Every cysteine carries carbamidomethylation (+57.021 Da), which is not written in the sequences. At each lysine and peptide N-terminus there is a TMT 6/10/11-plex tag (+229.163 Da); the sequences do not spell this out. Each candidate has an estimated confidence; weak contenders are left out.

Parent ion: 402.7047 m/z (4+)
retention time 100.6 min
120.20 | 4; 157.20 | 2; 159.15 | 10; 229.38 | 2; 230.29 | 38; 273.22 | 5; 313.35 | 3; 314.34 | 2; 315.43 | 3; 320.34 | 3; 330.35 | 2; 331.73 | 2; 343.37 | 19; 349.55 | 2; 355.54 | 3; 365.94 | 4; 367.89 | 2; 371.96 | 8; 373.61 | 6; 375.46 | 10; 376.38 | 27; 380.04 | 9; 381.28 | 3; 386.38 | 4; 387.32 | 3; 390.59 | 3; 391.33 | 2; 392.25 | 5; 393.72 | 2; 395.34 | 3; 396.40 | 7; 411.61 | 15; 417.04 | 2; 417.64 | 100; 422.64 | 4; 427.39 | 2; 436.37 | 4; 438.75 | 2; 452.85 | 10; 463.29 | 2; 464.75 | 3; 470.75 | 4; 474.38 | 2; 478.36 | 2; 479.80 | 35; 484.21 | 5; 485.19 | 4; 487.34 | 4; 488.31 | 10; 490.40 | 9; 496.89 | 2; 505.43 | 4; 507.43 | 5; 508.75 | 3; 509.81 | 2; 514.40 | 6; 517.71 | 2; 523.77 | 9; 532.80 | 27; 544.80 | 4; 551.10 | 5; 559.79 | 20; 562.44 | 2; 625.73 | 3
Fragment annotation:
m/z 376.38: y1
m/z 562.44: y2
m/z 479.80: y6++
m/z 559.79: y7++
m/z 343.37: b1
m/z 490.40: b2
m/z 452.85: b5++
m/z 488.31: b6++
m/z 523.77: b7++
m/z 315.43: a1
m/z 120.20: immonium F
m/z 159.15: immonium W
Assignment: IFCSEAAWK, carrying a calcium ion in place of two protons (+37.947 Da) at an undetermined site - 0.90
Precursor neutral mass: 1606.790 Da

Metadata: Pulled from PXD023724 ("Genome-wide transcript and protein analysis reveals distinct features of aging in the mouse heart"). In terms of species, the sample is from Mus musculus. Conditions of this sample: strain: Diversity Outbred; material: heart; mixed in run: 10 mice of ages 6, 12 and 18 months, both sexes. The peptides result from digestion with trypsin. Instrument: Orbitrap Fusion, CID. Low-resolution MS/MS; allow 0.5 m/z on fragment masses.